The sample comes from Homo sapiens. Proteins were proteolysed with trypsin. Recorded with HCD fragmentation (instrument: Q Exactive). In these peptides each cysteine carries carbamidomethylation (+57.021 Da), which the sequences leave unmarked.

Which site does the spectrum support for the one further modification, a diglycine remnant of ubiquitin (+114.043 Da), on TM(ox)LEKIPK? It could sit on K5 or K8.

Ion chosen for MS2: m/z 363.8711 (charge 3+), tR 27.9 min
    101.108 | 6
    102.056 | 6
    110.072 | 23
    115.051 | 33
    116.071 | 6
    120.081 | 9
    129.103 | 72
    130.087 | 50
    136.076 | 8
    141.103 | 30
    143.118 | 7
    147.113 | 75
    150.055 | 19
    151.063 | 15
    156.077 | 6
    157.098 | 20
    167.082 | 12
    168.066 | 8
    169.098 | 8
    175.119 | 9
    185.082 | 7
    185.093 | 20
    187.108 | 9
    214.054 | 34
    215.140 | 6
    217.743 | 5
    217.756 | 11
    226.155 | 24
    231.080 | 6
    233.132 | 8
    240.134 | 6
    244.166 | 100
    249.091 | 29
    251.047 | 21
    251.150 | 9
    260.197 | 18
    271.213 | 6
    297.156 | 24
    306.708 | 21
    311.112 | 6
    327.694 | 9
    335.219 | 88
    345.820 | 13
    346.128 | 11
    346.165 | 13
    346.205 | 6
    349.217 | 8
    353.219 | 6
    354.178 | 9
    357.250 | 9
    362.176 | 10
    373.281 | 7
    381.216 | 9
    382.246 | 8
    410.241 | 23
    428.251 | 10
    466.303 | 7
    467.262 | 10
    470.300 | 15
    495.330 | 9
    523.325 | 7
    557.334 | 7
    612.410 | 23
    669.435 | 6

The residue carrying it is K5: TM(ox)LEK(gg)IPK. What is seen for y1 at 147.113, y2 at 244.166 and y3 at 357.250 fits K5 and does not fit K8.

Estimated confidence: secure, 98%
Peak labels:
| m/z | ion |
|---|---|
| 244.166 | y2 |
| 147.113 | y1 |
| 129.103 | y1-H2O |
| 130.087 | y1-NH3 |
| 249.091 | b2 |
| 226.155 | y2-H2O |
| 185.093 | b2-CH4SO |
| 362.176 | b3 |
| 357.250 | y3 |
| 101.108 | imm K |
| 102.056 | imm E |
| 231.080 | b2-H2O |